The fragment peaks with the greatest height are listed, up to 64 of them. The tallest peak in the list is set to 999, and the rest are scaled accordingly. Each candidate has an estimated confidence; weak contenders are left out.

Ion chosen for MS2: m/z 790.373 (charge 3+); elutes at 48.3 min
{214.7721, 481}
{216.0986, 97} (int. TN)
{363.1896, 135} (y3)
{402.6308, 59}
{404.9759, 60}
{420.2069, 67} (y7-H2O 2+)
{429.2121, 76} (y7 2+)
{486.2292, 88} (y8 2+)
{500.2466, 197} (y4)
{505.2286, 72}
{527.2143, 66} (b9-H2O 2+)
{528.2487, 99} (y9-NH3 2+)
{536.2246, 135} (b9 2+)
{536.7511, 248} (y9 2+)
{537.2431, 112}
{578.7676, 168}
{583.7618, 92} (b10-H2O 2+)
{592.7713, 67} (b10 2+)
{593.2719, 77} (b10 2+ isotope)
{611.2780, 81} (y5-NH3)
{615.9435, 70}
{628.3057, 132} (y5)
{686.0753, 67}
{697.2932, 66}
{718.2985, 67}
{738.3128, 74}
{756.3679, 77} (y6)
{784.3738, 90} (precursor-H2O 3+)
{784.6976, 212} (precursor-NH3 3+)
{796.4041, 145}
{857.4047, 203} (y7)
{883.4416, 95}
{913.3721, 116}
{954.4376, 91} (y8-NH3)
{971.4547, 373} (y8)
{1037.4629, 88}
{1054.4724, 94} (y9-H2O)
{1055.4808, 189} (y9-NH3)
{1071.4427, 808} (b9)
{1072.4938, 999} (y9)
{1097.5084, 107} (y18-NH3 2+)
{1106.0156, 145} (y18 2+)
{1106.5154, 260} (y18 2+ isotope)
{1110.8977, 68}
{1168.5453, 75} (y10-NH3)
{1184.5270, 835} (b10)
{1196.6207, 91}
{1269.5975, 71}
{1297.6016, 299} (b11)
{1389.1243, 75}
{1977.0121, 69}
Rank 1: SASEYRFDDLITNTQQHSEK
Estimated confidence: secure, 99%
Lower-ranked matches: none found
Mods: none
Monoisotopic mass: 2368.0931 Da
Bond coverage: 10 of 19
Protein's organism: Saccharomyces cerevisiae
Neutral mass: 2368.097 Da
Order taken from the database: S1-A2, S3-D9, S18-K20

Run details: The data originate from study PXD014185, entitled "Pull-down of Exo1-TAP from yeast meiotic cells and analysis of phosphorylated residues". Derived from Saccharomyces cerevisiae. TAP pull-down on IgG magnetic beads with benzonase, SDS-PAGE, Exo1-TAP band excised, in-gel trypsin/LysC digestion; nanoLC C18 91 min gradient, Q Exactive HF-X, top20 HCD DDA. Sample details: strain: VBD2070; material: meiotic cells; genotype: ndt80 deletion, Exo1-TAP, inducible CDC5; treatment: CDC5 induction; time: 8 h 15 min in meiosis (1 h 15 min after CDC5 induction); medium: sporulation medium; extract: Exo1-TAP pull-down, excised gel band. Proteins were digested with trypsin. Fragmentation by HCD; spectra measured on Q Exactive HF-X.